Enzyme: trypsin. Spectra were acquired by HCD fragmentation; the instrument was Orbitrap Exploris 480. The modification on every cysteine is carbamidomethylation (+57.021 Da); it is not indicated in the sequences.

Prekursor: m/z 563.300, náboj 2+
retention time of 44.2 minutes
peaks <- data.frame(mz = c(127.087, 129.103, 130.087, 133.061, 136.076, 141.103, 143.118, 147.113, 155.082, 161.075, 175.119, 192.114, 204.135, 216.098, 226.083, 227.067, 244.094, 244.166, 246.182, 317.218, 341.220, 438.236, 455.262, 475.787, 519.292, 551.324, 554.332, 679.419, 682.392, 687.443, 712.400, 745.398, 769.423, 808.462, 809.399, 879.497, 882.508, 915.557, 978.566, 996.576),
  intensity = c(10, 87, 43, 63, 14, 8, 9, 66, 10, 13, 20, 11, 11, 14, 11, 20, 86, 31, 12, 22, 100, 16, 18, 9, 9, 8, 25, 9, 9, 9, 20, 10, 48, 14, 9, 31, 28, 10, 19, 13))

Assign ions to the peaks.
147.113 (y1 +K); 244.166 (y2 +P); 341.220 (y3 +P); 455.262 (y4 +N); 554.332 (y5 +V); 682.392 (y6 +Q); 769.423 (y7 +S); 882.508 (y8 +L); 244.094 (b2 +DQ); 129.103 (y1-H2O); 130.087 (y1-NH3); 438.236 (y4-NH3); 226.083 (b2-H2O); 227.067 (b2-NH3); 216.098 (a2)

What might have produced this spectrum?
DQLSQVNPPK (0.99)

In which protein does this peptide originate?
Myosin heavy chain, muscle (A0A8R2LWZ0), residues 76 to 85; number of other genes with the same peptide: 8.

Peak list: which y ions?
y1, y2, y3, y4, y5, y6, y7 and y8.